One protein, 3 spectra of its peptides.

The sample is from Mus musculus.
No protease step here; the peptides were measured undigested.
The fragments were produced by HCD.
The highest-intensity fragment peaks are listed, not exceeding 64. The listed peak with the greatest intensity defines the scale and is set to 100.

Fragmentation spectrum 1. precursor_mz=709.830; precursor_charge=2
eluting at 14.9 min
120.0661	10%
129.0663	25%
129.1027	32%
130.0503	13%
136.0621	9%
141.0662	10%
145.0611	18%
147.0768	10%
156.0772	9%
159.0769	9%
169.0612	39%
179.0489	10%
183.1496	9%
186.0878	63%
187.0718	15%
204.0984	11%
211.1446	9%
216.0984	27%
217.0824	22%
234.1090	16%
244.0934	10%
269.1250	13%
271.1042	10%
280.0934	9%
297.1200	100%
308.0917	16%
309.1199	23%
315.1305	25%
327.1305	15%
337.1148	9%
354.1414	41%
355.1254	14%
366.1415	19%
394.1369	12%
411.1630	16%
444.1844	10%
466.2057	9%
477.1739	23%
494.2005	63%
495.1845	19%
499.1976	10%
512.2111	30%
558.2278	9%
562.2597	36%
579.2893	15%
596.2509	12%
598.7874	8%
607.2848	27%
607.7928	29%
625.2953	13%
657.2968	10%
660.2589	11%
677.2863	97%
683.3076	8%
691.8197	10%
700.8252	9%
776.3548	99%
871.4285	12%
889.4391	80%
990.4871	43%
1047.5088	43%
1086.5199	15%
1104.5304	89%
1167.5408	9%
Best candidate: EGQGGTLVDRGDNT, 99%
Annotated peaks: y1 (120.0661), y2 (234.1090), y5 (562.2597), y6 (677.2863), y7 (776.3548), y8 (889.4391), y9 (990.4871), y10 (1047.5088), y11 (1104.5304), b2 (187.0718), b3 (315.1305), y2-H2O (216.0984), y2-NH3 (217.0824), y6-NH3 (660.2589), y8-H2O (871.4285), y11-H2O (1086.5199), y12-H2O(2+) (607.7928), b2-H2O (169.0612), b3-H2O (297.1200), b4-H2O (354.1414), b4-NH3 (355.1254), b5-H2O (411.1630), b6-H2O (512.2111), b7-H2O (625.2953), b12-H2O (1167.5408), a2 (159.0769), prec-H2O(2+) (700.8252), internal-GQ (186.0878), internal-DRGD (444.1844)

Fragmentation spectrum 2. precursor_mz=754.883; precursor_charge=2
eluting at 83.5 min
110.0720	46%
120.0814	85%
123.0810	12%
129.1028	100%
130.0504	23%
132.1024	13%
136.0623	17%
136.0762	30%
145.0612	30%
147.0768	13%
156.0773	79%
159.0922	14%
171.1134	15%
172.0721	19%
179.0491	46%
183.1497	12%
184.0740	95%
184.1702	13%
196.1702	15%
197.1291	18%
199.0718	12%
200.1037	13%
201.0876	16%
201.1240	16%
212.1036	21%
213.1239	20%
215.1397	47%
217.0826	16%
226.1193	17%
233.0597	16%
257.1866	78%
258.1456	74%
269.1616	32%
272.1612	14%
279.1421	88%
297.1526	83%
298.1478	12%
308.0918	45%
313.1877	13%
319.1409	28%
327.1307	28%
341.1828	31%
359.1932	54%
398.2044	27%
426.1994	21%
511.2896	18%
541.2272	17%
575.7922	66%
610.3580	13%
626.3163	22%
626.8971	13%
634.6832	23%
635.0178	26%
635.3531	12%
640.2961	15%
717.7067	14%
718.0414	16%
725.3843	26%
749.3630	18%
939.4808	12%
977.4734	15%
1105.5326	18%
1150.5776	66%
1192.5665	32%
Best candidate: SGLTPNDVDVIELH, 99%
Annotated peaks: y1 (156.0773), y2 (269.1616), y3 (398.2044), y4 (511.2896), y5 (610.3580), y6 (725.3843), y8 (939.4808), y10 (1150.5776), y10(2+) (575.7922), y11(2+) (626.3163), b2 (145.0612), b3 (258.1456), b4 (359.1932), b4-H2O (341.1828), internal-GLT (272.1612), internal-PND (327.1307), internal-PNDV (426.1994), internal-PNDVD (541.2272), internal-PNDVDV (640.2961), imm H (110.0720)

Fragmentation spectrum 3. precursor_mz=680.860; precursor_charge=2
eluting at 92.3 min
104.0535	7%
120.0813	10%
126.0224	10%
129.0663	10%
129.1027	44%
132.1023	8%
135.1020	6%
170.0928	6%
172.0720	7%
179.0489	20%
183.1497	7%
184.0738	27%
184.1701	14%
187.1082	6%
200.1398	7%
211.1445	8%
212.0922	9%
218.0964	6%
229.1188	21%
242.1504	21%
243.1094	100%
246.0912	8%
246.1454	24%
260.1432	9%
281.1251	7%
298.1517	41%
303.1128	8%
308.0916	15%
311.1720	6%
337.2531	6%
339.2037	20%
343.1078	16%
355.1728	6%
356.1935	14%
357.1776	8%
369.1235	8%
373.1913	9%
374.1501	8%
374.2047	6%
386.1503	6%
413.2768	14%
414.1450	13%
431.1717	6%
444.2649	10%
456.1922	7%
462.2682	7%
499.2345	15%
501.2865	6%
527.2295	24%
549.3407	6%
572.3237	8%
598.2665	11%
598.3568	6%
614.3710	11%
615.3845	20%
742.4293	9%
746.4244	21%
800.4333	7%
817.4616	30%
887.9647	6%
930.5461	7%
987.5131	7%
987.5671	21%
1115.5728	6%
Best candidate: AGNMGLAMKLQNL, 99%
Annotated peaks: y1 (132.1023), y2 (246.1454), y3 (374.2047), y5 (615.3845), y6 (746.4244), y7 (817.4616), y8 (930.5461), y9 (987.5671), b2 (129.0663), b3 (243.1094), b4 (374.1501), b5 (431.1717), b10 (987.5131), b11 (1115.5728), y2-NH3 (229.1188), y3-H2O (356.1935), y3-NH3 (357.1776), y5-NH3 (598.3568), y7-NH3 (800.4333), b5-NH3 (414.1450), b6-NH3 (527.2295), b7-NH3 (598.2665), internal-GN (172.0720), internal-NM-CO (218.0964), internal-LQ (242.1504), internal-NM (246.0912), internal-MK (260.1432), internal-GNM (303.1128), internal-MGLA (373.1913), internal-LAMK (444.2649), internal-MKLQ (501.2865), imm M (104.0535)

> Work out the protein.
Sterol carrier protein 2 (Scp2, P32020).

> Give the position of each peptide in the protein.
SGLTPNDVDVIELH (292-305), EGQGGTLVDRGDNT (324-337), AGNMGLAMKLQNL (526-538).

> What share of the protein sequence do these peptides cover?
The coverage comes to 41 of 547 residues, or 7%.